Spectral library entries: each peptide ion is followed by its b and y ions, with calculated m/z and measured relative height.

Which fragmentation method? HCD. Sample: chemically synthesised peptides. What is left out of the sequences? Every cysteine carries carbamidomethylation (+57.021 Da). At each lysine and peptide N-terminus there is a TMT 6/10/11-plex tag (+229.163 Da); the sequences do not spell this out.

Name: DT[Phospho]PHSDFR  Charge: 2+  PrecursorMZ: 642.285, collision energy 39
- m/z 175.119 intensité 16 y1
- m/z 322.187 intensité 100 y2
- m/z 345.197 intensité 18 b1
- m/z 481.695 intensité 2 b6^2+
- m/z 524.246 intensité 3 y4
- m/z 526.211 intensité 7 b2
- m/z 758.358 intensité 36 y6
- m/z 962.382 intensité 2 b6

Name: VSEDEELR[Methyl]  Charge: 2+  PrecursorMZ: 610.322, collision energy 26
- m/z 189.135 intensité 22 y1
- m/z 302.219 intensité 100 y2
- m/z 329.239 intensité 18 b1
- m/z 416.271 intensité 2 b2
- m/z 431.261 intensité 10 y3
- m/z 545.313 intensité 6 b3
- m/z 560.304 intensité 31 y4
- m/z 660.340 intensité 35 b4
- m/z 675.331 intensité 5 y5
- m/z 789.383 intensité 8 b5
- m/z 804.373 intensité 1 y6
- m/z 891.405 intensité 12 y7
- m/z 918.425 intensité 45 b6
- m/z 1031.509 intensité 12 b7

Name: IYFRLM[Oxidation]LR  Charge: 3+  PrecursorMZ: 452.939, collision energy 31
- m/z 175.119 intensité 89 y1
- m/z 288.203 intensité 22 y2
- m/z 343.254 intensité 56 b1
- m/z 405.247 intensité 67 b4^2+
- m/z 435.238 intensité 11 y3
- m/z 461.789 intensité 22 b5^2+
- m/z 506.318 intensité 100 b2
- m/z 507.781 intensité 11 y7^2+
- m/z 535.307 intensité 33 b6^2+
- m/z 548.323 intensité 33 y4
- m/z 591.849 intensité 22 b7^2+
- m/z 653.386 intensité 33 b3

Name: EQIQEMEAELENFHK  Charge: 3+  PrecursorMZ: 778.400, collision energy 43
- m/z 257.171 intensité 20 y2^2+
- m/z 359.213 intensité 38 b1
- m/z 376.276 intensité 94 y1
- m/z 487.271 intensité 100 b2
- m/z 513.335 intensité 38 y2
- m/z 600.355 intensité 64 b3
- m/z 660.403 intensité 8 y3
- m/z 728.414 intensité 54 b4
- m/z 774.446 intensité 6 y4
- m/z 857.457 intensité 89 b5
- m/z 903.489 intensité 5 y5
- m/z 988.497 intensité 17 b6
- m/z 1016.573 intensité 3 y6
- m/z 1117.540 intensité 17 b7
- m/z 1188.577 intensité 8 b8
- m/z 1317.619 intensité 5 b9